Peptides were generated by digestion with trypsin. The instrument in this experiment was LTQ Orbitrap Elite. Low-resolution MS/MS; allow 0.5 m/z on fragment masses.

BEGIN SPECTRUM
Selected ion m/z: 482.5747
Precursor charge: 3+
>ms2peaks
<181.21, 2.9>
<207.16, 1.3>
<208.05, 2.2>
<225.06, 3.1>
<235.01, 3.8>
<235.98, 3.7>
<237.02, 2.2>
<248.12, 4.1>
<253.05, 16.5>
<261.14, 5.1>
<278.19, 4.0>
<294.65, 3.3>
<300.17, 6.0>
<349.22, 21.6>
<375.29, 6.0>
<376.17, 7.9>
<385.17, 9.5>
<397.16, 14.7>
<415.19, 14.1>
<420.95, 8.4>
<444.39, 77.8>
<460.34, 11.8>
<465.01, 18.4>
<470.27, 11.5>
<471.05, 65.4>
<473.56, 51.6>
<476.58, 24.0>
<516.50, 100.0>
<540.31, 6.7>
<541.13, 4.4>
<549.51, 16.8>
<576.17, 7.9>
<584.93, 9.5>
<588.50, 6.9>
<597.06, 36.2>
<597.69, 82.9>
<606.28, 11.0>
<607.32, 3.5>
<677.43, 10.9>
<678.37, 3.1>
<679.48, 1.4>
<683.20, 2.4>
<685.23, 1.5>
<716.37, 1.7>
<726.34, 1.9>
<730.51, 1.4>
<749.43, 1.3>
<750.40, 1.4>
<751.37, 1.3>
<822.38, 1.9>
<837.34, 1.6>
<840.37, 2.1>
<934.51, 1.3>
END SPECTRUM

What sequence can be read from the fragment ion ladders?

A precursor at m/z 482.5747 with charge 3+ means a neutral mass of 1444.702 Da.

For the y series, read from the C-terminus and start from water plus a proton (19.018):
y ion 181.21: +162.19 = a gap that this step does not resolve
y ion 278.19: +96.98 = P
y ion 349.22: +71.03 = A
y ion 606.28: +257.06 = a gap consistent with A + W, or C(+57.02) + P, or E + K/Q, or R + T
y ion 677.43: +71.15 = A
y ion 837.34: +159.91 = C(+57.02)
y ion 934.51: +97.17 = P
From the final y ion to the full peptide (MH+): 511.20 = a gap that this step does not resolve

b series from the N-terminal end, starting value H+ (1.007):
b2 253.05: +252.04 = a gap consistent with D + H
b ion 415.19: +162.14 = a gap that this step does not resolve
b ion 840.37: +425.18 = a gap that this step does not resolve

b 415.19 plus y 934.51 differs from the neutral mass plus two protons by 97.02 = P

Reading, N- to C-terminus: [252.04][162.14]PPC(+57.02)A[257.06]AP[162.19] (unresolved stretches are given as masses).

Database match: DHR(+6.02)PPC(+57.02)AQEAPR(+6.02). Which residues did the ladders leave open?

DH accounts for the 252.04 gap (calc. 252.086).
R(+6.02) accounts for the 162.14 gap (calc. 162.121).
QE accounts for the 257.06 gap (calc. 257.101).
R(+6.02) accounts for the 162.19 gap (calc. 162.121).
Its calculated mass is 1444.703 Da, and the precursor gives 1444.702.

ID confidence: 99%
Matched peaks:
- y9^2, 516.50
- y10^2, 597.69
- y11^3, 444.39
- prec-18^3, 476.58
- y3, 349.22
- b9^2, 549.51
- b2, 253.05
- b3-18, 397.16
- b3, 415.19
- y5, 606.28
- y6, 677.43
- b6^2, 385.17
- b10^2, 584.93
- b7^2, 420.95
- b6-18^2, 376.17
- b9-18^2, 540.31
- y2-17, 261.14
- y2, 278.19
- b2-18, 235.01
- y5+i, 607.32
- a2, 225.06
- y6+i, 678.37
- y1, 181.21
- b3^2, 208.05
- b7, 840.37
- y7, 837.34
- y8, 934.51